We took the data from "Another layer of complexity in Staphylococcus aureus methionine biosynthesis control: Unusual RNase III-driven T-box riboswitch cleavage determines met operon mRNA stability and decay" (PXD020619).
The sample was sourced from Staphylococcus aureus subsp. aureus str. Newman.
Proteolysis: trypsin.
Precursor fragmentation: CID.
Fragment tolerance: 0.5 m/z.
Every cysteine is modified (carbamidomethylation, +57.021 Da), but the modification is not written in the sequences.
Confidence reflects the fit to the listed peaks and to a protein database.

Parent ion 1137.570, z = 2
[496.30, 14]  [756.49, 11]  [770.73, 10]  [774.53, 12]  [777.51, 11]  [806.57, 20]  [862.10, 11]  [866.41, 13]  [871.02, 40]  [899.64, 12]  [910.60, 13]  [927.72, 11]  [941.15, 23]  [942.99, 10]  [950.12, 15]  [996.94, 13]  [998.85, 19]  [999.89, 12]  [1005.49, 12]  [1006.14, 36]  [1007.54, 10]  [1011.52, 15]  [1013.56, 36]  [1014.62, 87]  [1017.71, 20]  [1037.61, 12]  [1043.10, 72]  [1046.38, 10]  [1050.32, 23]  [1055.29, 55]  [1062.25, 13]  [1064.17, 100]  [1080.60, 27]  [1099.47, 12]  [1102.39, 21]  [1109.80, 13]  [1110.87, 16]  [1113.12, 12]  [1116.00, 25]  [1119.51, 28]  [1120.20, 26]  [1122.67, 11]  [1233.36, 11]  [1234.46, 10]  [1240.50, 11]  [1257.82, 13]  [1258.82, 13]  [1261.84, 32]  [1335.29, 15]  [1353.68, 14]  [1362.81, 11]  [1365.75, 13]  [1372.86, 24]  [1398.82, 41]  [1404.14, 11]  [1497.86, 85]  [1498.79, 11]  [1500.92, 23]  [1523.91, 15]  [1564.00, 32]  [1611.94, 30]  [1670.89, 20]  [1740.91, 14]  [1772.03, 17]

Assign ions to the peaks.
756.49: b7-H2O; 774.53: b7; 777.51: y7; 806.57: b14++; 871.02: b15++; 899.64: b16++; 942.99: y17++; 950.12: b17++; 1007.54: y18++; 1013.56: y9; 1014.62: b18++; 1017.71: b9; 1064.17: b19++; 1257.82: y11; 1261.84: b11; 1398.82: b12; 1497.86: b13; 1498.79: b13 isotope; 1500.92: y13; 1611.94: b14; 1670.89: y15; 1740.91: b15; 1772.03: y16

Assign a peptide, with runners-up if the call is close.
LFEITGLKDLMHVNEGTEVE [99%]